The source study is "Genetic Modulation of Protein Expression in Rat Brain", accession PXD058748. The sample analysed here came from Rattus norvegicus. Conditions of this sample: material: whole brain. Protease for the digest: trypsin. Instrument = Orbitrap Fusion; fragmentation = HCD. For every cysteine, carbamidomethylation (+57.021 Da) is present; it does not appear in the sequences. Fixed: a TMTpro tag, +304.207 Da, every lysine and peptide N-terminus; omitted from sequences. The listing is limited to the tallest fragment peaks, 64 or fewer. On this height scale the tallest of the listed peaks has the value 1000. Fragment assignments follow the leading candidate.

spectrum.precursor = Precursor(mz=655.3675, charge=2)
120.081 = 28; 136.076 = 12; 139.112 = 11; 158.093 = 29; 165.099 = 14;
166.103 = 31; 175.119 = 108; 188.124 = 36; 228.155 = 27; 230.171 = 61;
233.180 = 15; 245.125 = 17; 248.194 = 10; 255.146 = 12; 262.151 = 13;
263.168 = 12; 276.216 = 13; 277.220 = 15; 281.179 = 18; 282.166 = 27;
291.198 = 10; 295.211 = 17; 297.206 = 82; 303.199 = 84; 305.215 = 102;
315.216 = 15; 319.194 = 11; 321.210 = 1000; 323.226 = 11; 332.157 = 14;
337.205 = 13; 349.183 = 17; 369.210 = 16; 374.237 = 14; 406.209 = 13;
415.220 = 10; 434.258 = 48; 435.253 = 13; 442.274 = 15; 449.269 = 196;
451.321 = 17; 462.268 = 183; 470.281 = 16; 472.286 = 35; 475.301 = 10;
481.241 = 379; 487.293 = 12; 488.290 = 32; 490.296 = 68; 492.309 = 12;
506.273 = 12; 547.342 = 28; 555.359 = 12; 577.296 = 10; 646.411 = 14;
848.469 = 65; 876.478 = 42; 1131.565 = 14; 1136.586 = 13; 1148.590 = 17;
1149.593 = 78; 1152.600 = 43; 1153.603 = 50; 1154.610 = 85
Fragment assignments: y1 175.119, y2 262.151, y3 349.183, y4 462.268, y5 577.296, y8 876.478, b1 434.258, b2 547.342, b3 646.411, b5 848.469, y1-NH3 158.093, y2-NH3 245.125, y3-NH3 332.157, cleaved tag 305.215
Putative peptide: ELVSDISSR
Match confidence: 99%
Competing matches: -
Mods: only the fixed ones | Theoretical neutral mass: 1308.7210 Da | Precursor mass error: -0.4 ppm | Bond coverage: 8 of 8 | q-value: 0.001 | Source protein: AT hook containing transcription factor 1 (Ahctf1, A0A0G2K160) | Position in protein: 2189-2197 | Protein's organism: Rattus norvegicus | Observed mass: 1308.720 Da